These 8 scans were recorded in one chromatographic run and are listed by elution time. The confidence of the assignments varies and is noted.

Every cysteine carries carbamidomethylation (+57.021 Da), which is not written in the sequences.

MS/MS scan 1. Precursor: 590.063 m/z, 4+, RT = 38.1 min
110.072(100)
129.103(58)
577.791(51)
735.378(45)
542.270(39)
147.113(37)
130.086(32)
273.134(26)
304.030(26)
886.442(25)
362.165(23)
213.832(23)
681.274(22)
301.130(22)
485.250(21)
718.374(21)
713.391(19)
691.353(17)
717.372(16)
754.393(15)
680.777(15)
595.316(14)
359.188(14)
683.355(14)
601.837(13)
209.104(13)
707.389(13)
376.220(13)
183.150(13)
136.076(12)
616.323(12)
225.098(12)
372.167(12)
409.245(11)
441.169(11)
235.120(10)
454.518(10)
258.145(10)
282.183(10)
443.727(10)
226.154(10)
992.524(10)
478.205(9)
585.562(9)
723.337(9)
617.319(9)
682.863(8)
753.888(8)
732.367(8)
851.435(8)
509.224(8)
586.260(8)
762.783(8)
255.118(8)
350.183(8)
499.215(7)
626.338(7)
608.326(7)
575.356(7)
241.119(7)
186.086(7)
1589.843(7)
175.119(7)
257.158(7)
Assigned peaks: none
Putative IDs: no reliable match

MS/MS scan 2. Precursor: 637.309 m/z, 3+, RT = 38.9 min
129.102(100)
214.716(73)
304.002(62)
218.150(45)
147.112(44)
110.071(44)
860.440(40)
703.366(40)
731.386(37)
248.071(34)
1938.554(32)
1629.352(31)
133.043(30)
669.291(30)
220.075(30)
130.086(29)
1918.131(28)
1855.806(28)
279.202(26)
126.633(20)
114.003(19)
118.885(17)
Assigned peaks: 147.11 y1+ +K, 218.15 y2+ +A, 731.39 y7+, 860.44 y8+ +E, 248.07 b2+ +CS, 129.10 y1-H2O+, 130.09 y1-NH3+, 133.04 a1+, 220.08 a2+, 110.07 immonium H
Putative IDs: {"CSVSHQTHIESSPLEAK": 0.90}
Molecular formula: C79H128N24O29S
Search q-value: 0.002

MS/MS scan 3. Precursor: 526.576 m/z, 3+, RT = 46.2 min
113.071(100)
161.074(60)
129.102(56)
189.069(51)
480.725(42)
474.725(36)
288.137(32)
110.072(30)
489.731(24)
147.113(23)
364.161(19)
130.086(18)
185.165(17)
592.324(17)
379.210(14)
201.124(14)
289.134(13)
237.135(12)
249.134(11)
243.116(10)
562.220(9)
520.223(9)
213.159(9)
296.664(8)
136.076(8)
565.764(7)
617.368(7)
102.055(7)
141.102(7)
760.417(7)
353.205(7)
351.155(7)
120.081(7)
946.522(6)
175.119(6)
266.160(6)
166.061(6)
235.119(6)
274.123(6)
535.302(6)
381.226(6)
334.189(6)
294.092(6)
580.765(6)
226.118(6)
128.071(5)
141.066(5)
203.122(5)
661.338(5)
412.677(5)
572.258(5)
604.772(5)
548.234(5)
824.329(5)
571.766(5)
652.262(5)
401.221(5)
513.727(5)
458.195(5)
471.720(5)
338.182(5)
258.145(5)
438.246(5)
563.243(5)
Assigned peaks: none
Putative IDs: not identified

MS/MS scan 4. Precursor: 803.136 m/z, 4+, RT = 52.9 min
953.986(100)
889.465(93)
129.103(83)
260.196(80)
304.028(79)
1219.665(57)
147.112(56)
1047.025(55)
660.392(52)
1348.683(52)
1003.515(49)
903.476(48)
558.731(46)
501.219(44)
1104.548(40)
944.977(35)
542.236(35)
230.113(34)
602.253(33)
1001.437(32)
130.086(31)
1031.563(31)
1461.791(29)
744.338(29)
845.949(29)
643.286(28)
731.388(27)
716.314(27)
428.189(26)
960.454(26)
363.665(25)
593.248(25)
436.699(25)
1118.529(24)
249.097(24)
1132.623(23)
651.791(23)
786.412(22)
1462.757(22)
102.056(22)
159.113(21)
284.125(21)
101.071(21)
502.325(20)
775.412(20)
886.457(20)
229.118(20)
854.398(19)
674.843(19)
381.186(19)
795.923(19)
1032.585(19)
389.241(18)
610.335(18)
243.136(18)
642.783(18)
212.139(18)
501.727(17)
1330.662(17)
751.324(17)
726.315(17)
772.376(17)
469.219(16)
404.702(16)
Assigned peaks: none
Putative IDs: none found

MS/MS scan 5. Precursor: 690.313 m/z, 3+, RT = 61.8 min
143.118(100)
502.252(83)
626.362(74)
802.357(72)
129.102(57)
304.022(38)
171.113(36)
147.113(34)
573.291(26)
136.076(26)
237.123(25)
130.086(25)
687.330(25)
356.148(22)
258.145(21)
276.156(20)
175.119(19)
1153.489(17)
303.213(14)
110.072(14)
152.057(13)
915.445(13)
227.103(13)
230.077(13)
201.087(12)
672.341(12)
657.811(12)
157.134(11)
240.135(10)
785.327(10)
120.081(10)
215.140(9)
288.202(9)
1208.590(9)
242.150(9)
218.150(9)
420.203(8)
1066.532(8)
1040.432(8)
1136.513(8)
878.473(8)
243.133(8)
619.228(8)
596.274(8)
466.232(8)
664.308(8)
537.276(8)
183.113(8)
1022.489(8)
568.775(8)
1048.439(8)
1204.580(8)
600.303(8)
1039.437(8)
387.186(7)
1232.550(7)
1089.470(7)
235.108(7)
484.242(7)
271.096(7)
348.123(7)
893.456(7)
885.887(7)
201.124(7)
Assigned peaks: none
Putative IDs: unidentified

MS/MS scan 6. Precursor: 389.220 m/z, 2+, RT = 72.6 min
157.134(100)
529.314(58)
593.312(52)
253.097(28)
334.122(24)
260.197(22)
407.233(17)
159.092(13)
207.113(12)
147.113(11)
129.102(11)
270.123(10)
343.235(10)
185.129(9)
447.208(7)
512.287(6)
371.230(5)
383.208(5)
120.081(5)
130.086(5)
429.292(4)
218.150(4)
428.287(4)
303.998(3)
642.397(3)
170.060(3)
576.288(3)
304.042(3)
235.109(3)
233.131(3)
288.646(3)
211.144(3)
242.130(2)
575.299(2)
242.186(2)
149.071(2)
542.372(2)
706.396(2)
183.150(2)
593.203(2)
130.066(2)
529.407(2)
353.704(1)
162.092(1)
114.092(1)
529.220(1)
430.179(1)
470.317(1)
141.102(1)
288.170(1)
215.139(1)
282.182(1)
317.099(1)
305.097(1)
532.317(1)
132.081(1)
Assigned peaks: none
Putative IDs: not identified

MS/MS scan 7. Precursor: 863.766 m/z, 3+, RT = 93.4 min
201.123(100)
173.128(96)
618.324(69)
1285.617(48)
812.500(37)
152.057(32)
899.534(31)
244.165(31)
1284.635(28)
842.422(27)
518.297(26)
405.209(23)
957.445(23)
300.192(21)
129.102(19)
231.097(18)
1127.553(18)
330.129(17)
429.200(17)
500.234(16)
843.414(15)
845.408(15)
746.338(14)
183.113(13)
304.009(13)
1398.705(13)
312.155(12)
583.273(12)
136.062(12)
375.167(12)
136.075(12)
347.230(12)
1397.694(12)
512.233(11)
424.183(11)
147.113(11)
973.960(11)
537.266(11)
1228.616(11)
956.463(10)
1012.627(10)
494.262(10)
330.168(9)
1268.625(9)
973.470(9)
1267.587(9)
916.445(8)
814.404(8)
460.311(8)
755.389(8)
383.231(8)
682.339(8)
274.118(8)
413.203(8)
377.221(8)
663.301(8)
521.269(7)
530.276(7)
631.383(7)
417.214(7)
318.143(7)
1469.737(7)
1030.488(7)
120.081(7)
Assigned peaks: none
Putative IDs: no reliable match
Several fragments fit a peptide of similar m/z: SLVTEINM[Oxidation]GGTAIGTGINSHPNYPK, 3+, precursor 863.10. Ions: 147.11 y1+, 201.12 b2+, 244.17 y2+, 300.19 b3+, 521.27 y4+, 618.32 y5+, 755.39 y6+, 956.46 y8+, 1284.64 y12+

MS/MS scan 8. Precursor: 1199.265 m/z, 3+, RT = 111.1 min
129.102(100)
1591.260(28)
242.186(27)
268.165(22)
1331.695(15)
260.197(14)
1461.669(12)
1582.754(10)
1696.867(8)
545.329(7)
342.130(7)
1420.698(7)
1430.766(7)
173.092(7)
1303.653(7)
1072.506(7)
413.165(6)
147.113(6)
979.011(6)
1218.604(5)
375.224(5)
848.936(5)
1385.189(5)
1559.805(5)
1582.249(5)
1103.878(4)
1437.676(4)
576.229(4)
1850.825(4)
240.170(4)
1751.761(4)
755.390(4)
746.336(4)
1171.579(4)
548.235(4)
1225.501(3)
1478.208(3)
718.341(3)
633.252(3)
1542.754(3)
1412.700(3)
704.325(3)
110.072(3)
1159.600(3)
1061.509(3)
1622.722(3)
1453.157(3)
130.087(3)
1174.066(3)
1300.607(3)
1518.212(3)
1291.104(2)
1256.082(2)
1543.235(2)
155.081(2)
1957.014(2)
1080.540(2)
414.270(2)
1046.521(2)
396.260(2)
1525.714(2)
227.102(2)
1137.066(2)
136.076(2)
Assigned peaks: none
Putative IDs: no confident match

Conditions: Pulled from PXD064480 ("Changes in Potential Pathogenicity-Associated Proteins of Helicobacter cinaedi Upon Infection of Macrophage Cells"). Sample: Helicobacter cinaedi CCUG 18818 = ATCC BAA-847. Recorded for this sample: strain: ATCC BAA-847. Protease: trypsin. The instrument used was Q Exactive HF.